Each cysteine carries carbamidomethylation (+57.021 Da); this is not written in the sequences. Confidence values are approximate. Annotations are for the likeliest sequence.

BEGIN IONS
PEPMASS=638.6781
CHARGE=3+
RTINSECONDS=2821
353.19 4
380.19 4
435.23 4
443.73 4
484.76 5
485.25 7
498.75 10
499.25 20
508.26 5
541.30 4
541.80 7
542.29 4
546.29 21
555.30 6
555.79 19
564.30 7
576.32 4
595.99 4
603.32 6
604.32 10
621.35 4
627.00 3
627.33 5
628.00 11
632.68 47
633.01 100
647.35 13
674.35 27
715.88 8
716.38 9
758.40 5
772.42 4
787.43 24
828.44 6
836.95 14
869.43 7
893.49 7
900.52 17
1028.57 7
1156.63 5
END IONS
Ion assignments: 546.29 (y(4)), 674.35 (y(5)), 787.43 (y(6)), 900.52 (y(7)), 1028.57 (y(8)), 715.88 (y(11)²⁺), 772.42 (y(12)²⁺), 836.95 (y(13)²⁺), 893.49 (y(14)²⁺), 595.99 (y(14)³⁺), 443.73 (b(7)²⁺), 564.30 (b(9)²⁺), 828.44 (y(13)-NH3²⁺), 353.19 (b(3)-H2O), 869.43 (b(7)-NH3), 498.75 (b(8)-H2O²⁺), 499.25 (b(8)-NH3²⁺), 555.30 (b(9)-H2O²⁺), 555.79 (b(9)-NH3²⁺), 632.68 (precursor-H2O³⁺), 633.01 (precursor-NH3³⁺), 716.38 (y(11)²⁺ isotope)
What it could be:
* QLELQHHQLLQELER, 0.95
Modified residues: none
Formula: C83H136N26O26
Precursor mass error: +0.3 ppm
Share of listed intensity explained: 78%
Bonds covered: 9 of 14
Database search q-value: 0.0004
Source protein: Glycerophosphocholine phosphodiesterase GPCPD1 (EDS130_LOCUS3767, A0A814FDZ0)
Residues: 733-747
Neutral mass: 1913.012 Da

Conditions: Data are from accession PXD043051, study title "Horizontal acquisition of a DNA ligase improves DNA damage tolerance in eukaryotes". Material from Adineta vaga was analysed. Recorded for this sample: material: whole animal soluble protein extract. Enzyme: trypsin. What were the spectra measured on? timsTOF Pro.